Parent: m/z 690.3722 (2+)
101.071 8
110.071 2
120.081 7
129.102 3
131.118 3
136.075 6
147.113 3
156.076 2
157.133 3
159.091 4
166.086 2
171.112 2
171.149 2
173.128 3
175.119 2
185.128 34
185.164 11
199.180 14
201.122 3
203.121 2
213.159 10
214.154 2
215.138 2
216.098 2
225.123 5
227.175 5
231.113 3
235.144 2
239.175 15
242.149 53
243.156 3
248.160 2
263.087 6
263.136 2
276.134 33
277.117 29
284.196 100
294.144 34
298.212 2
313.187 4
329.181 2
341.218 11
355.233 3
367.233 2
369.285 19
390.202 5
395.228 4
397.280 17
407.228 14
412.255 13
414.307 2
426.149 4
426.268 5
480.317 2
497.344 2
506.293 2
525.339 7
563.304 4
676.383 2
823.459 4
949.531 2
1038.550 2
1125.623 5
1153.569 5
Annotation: 147.11 is y1 +K; 248.16 is y2 +T; 563.30 is y5 +TDV; 676.38 is y6 +I; 823.46 is y7 +F; 1038.55 is y9 +SQ; 1153.57 is y10 +D; 227.18 is b2 +LL; 129.10 is y1-H2O; 199.18 is a2; 101.07 is imm Q; 120.08 is imm F
ID: LLDSQFITDVTK (90%)
PTMs: none
Molecular formula: C62H102N14O21
Theoretical neutral mass: 1378.7344 Da
Bonds covered: 7 of 11
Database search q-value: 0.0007
Specificity: one end was not made by the enzyme
Order not fixed by the main ion series: S4-Q5, T8-V10

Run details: Sample source (organism): Arabidopsis thaliana. Recorded for this sample: material: anthers; time: flower stage 12-15; genotype: QQS overexpression (35S:QQS-GFP); extract: anti-GFP immunoprecipitation. Enzymatic digestion was performed using trypsin. Spectra were recorded on LTQ using HCD fragmentation.